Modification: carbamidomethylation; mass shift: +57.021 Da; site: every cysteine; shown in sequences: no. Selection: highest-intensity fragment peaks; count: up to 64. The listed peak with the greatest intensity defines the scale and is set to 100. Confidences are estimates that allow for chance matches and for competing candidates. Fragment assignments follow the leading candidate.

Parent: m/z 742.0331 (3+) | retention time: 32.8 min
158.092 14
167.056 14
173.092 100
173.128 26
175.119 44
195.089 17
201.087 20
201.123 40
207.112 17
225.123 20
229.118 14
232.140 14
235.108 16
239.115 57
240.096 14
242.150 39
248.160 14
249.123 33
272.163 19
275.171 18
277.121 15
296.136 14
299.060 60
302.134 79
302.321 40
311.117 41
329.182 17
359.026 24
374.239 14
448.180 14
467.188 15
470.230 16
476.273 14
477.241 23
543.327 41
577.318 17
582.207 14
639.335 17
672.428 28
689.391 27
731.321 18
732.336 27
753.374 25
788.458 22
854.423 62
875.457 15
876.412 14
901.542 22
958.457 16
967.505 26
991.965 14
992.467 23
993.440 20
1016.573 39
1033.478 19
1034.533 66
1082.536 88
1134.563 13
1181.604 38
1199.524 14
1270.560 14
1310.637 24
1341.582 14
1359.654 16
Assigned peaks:
y3 +GAK	275.171
y4 +V	374.239
y10	876.412
y13 +GEH	1199.524
y14 +A	1270.560
y15 +A	1341.582
y21 2+	991.965
b2 +IQ	242.150
b3 +S	329.182
y2-NH3	201.123
b2-NH3	225.123
b7-NH3	753.374
y21 2+ isotope	992.467
Interpretation: IQSLAEQLAAGEHGGSGEDVGAK
How sure: 90%
Formula: C92H150N28O36; Observed mass: 2223.077 Da; Order not shown by the fragments: I1-Q2, L4-L8, G11-H13, G14-D19, G21-K23

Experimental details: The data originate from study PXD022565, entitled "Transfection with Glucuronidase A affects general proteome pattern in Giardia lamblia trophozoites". The specimen is from Giardia duodenalis assemblage B. The sample: strain: WBC6; material: trophozoites; genotype: wild type (untransfected); medium: modified TYI-S-33. Protease for the digest: trypsin. The measurements used Q Exactive HF as the mass spectrometer and HCD for fragmentation.